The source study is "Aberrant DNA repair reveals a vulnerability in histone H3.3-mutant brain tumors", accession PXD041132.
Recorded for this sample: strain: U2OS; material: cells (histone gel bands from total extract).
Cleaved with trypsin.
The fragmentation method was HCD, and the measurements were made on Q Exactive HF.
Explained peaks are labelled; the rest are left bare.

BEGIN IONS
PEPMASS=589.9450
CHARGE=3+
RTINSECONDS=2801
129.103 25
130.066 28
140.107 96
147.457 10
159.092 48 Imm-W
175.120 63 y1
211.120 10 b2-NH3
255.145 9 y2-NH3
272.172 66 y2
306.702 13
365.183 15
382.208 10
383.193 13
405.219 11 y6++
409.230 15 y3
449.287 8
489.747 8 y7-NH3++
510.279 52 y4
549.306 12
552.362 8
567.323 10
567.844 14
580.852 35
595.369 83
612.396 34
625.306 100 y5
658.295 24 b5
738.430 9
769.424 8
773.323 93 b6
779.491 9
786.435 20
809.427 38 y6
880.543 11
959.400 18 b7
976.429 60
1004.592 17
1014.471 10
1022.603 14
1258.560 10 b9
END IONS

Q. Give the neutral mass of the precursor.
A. 1766.813 Da, the result of (m/z minus 1.00728) times 3.

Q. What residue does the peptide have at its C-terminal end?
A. Arginine, symbol R.

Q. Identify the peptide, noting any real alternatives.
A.
* AREWDDWK(+56.03)DTHPR	90%

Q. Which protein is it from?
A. Immunoglobulin-binding protein 1 family member C (IGBP1C, A0A1W2PR95), residues 319 to 331; number of other genes with the same peptide: 1.

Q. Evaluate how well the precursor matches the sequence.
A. The mass error is +0.4 ppm, as the calculated m/z is 589.9448.

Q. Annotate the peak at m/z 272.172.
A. m/z 272.172 = y2; the last 2 residues (PR), charge 1+.